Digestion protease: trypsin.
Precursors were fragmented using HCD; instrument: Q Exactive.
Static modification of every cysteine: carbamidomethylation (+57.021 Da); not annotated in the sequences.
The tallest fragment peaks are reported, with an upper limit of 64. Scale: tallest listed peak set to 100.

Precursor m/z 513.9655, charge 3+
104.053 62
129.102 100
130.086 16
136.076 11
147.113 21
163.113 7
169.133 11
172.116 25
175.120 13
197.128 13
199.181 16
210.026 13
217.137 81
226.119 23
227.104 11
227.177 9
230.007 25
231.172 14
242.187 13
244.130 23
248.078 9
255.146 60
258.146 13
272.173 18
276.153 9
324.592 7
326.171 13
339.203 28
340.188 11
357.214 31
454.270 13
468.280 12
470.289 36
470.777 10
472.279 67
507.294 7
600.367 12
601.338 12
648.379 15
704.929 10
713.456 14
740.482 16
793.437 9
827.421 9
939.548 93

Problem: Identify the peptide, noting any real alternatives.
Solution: MLDKLPELKPVEK
Confidence: firm, 99%

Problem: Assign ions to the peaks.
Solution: 104.053 (immonium M), 129.102 (y1-H2O), 130.086 (y1-NH3), 147.113 (y1), 169.133 (int. PV-CO), 197.128 (int. PV), 217.137 (a2), 227.104 (int. PE), 242.187 (int. KL), 244.130 (int. DK), 258.146 (y2-H2O), 276.153 (y2), 326.171 (int. PVE), 340.188 (int. LPE), 357.214 (y3-H2O), 454.270 (y4-H2O), 468.280 (int. KLPE), 472.279 (y4), 600.367 (y5), 601.338 (b5), 648.379 (y11++), 704.929 (y12++), 713.456 (y6), 827.421 (b7), 939.548 (y8)

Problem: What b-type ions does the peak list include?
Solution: b5 and b7.

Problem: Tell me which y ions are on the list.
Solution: y1, y2, y4, y5, y6, y8, y11 and y12.